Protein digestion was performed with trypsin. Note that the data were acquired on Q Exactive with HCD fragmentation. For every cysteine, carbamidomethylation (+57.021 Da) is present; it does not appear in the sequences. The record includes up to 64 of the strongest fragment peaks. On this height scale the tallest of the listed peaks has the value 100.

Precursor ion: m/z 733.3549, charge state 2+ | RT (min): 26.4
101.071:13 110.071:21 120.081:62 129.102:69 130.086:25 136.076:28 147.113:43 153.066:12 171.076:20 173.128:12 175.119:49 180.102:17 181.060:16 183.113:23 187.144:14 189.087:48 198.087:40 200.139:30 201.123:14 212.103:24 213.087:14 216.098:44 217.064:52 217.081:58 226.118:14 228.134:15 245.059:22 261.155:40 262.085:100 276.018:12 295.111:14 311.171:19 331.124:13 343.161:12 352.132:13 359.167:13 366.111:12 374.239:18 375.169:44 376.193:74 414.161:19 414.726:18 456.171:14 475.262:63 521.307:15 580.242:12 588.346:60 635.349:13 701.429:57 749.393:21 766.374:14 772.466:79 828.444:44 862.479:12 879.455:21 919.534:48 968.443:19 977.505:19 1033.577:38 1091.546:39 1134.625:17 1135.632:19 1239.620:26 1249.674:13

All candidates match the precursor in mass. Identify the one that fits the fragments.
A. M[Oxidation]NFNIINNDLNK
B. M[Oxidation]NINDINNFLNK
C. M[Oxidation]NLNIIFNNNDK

B, sequence M[Oxidation]NINDINNFLNK. A count of matched b and y ions gives 4 for A, 11 for B and 5 for C.

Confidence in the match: very likely
Peaks accounted for:
m/z 262.085: b2
m/z 129.102: y1-H2O
m/z 120.081: immonium F
m/z 375.169: b3
m/z 147.113: y1
m/z 198.087: b2-CH4SO
m/z 261.155: y2
m/z 1091.546: y9
m/z 130.086: y1-NH3
m/z 245.059: b2-NH3
m/z 749.393: y6
m/z 977.505: y8
m/z 311.171: b3-CH4SO
m/z 374.239: y3
m/z 521.307: y4
m/z 635.349: y5
m/z 862.479: y7
m/z 343.161: int IND